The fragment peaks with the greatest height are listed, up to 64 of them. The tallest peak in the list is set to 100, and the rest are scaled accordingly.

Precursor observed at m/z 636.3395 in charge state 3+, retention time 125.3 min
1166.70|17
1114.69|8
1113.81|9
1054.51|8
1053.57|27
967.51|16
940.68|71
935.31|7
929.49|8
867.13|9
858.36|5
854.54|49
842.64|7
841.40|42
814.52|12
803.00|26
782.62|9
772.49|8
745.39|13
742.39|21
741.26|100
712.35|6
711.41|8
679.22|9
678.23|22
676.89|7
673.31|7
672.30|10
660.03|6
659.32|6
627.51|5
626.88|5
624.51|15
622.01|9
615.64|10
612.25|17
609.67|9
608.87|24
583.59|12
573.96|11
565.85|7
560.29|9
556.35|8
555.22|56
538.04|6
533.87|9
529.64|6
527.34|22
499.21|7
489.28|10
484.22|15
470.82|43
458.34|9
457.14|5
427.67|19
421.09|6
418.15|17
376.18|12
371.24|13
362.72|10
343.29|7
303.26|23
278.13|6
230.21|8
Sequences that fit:
  (+229.16)-DYIGYVLLWHDGAR: 99%
Calculated mass: 1905.9940 Da | Backbone bonds with an ion: 9 of 13 | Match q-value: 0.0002 | Organism: Paratrimastix pyriformis | Residues whose order the peaks leave open: D1-G4, G12-A13
Annotation: 278.13 y5++, 303.26 y3, 371.24 y6++, 418.15 y4, 427.67 y7++, 470.82 b6++, 484.22 y8++, 527.34 b7++, 533.87 y9++, 555.22 y5, 556.35 y5 iso1, 615.64 y10++, 676.89 b9++, 678.23 b4, 679.22 b4 iso1, 741.26 y6, 742.39 y6 iso1, 745.39 b10++, 803.00 b11++, 841.40 b5, 854.54 y7, 867.13 b13++, 940.68 b6, 967.51 y8, 1053.57 b7, 1054.51 b7 iso1, 1166.70 b8

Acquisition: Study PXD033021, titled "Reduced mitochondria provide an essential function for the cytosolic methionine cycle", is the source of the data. Taxon: Paratrimastix pyriformis. Sample details: material: cells; tmt channels: differential centrifugation subcellular fractions (LOPIT). The digestion used trypsin. Data were collected with CID fragmentation on Orbitrap Fusion. Fragment m/z values are accurate only to about 0.5.